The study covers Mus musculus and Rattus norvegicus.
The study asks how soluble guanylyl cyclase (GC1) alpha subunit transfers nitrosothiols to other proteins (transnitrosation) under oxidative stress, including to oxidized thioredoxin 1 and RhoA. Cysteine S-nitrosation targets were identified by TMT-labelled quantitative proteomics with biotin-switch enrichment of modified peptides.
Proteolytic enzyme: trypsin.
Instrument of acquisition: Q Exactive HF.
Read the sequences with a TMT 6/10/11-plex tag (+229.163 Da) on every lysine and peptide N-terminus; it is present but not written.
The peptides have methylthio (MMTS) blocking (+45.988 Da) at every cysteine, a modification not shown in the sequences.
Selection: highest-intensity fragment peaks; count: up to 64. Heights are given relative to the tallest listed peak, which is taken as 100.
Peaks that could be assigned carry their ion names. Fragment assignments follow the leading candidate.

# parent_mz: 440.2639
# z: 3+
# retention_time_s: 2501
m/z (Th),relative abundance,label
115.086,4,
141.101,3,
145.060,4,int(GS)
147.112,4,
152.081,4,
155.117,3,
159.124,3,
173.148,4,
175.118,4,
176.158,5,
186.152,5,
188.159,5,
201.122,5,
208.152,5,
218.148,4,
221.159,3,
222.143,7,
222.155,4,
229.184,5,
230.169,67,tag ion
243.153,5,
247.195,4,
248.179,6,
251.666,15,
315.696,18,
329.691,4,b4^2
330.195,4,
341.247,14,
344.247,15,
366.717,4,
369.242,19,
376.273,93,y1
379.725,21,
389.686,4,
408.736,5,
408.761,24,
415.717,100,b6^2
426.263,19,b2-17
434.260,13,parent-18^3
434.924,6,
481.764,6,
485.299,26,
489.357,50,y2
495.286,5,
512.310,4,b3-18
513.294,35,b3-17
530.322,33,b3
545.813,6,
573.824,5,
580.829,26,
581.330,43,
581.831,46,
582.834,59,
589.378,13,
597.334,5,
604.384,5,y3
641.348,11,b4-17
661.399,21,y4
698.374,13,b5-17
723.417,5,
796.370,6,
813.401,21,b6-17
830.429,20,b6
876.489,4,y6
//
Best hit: RGSQGDIK - 99%
Modifications: only the fixed ones | Formula: C50[13C]8H101N15[15N]2O17 | Monoisotopic mass: 1317.7770 Da | Explained intensity: 51% | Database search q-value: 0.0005 | Residues the ladder does not order: R1-G2